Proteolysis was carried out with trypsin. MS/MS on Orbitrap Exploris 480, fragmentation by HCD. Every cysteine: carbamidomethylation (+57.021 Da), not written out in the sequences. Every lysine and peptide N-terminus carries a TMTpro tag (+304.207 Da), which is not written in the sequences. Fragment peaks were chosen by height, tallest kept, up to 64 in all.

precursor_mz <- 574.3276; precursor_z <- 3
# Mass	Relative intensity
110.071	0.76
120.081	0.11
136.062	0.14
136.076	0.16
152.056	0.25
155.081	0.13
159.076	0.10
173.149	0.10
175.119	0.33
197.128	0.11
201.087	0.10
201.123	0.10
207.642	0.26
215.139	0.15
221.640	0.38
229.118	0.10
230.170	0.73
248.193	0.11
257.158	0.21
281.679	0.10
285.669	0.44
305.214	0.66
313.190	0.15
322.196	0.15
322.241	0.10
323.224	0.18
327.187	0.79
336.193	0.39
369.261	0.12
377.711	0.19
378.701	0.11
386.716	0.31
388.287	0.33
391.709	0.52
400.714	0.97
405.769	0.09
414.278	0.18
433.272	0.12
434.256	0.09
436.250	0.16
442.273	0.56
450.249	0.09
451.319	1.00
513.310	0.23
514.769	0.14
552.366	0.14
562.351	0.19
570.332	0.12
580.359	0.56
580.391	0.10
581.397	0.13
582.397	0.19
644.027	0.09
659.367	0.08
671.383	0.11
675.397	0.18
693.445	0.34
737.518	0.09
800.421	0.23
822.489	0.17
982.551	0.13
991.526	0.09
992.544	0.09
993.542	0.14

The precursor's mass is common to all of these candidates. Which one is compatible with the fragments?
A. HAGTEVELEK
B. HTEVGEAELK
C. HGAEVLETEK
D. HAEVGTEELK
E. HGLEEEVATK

A (HAGTEVELEK). For the b and y ions, the match counts are 16 for A, 5 for B, 6 for C, 9 for D and 4 for E.

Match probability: 99%
Peak identities:
- imm(H), 110.071
- internal-GT, 159.076
- internal-EV-CO, 201.123
- b1++, 221.640
- internal-EV, 229.118
- b2++, 257.158
- y2-H2O++, 281.679
- b3++, 285.669
- cleaved tag, 305.214
- b4-H2O++, 327.187
- b4++, 336.193
- b5-H2O++, 391.709
- b5++, 400.714
- a1+, 414.278
- b1+, 442.273
- b6++, 450.249
- y1+, 451.319
- b2+, 513.310
- b7++, 514.769
- y2-H2O+, 562.351
- b3+, 570.332
- y2+, 580.359
- b4+, 671.383
- y3+, 693.445
- b5+, 800.421
- y4+, 822.489